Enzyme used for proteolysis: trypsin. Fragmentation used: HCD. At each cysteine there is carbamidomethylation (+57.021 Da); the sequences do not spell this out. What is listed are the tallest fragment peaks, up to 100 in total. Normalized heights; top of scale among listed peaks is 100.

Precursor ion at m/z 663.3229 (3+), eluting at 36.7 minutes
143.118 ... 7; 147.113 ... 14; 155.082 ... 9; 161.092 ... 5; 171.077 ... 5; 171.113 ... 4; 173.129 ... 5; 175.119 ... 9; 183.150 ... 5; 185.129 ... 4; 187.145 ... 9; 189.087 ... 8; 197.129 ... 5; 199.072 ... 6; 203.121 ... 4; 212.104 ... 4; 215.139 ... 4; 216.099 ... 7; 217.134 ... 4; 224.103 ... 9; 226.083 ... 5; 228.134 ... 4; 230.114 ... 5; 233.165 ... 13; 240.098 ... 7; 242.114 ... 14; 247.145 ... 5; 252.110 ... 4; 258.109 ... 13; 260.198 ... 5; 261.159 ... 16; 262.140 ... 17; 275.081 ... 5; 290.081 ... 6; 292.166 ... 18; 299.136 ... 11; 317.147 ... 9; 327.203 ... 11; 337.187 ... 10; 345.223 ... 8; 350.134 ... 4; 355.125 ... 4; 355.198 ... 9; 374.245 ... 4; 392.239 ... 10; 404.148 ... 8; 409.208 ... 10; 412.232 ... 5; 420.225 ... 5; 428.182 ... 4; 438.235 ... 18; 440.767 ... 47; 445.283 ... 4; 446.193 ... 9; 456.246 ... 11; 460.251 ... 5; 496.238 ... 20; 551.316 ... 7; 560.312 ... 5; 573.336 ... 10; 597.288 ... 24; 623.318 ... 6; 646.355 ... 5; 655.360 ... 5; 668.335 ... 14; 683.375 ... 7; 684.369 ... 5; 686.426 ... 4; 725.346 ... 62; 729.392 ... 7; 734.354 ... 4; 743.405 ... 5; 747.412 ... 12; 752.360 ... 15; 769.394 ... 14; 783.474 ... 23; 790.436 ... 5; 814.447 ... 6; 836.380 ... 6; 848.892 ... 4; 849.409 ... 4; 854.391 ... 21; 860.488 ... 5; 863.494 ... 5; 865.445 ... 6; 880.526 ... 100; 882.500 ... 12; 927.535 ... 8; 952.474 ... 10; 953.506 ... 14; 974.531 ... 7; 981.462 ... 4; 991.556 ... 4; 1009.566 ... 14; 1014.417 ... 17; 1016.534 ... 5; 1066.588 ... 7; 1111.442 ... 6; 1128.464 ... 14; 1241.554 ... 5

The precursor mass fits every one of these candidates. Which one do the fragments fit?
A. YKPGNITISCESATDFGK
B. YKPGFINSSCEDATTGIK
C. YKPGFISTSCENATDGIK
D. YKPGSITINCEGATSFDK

Result: D, YKPGSITINCEGATSFDK.

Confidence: near certain, 99%
Fragment ions:
ion	m/z
y1+	147.11
internal-GAT-H2O	212.10
internal-PGS-H2O	224.10
internal-GAT	230.11
internal-EGA-H2O	240.10
internal-PGS	242.11
internal-EGA	258.11
y2+	262.14
b2+	292.17
internal-SFD	350.13
internal-PGSI	355.20
y3+	409.21
internal-PGSIT	456.25
y4+	496.24
y5+	597.29
b6+	646.36
y7+	725.35
b7-H2O+	729.39
b7+	747.41
y8-H2O+	836.38
y16++	848.89
y8+	854.39
b8+	860.49
b9+	974.53
y9+	1014.42
y10-NH3+	1111.44
y10+	1128.46
y11+	1241.55
Likely co-fragmented peptide: TSQEPPIIDVAR (2+), giving y1+ 175.12, b2+ 189.09, b3+ 317.15, y3+ 345.22, y4+ 460.25, y5+ 573.34, y7+ 783.47, y8+ 880.53, y9+ 1009.57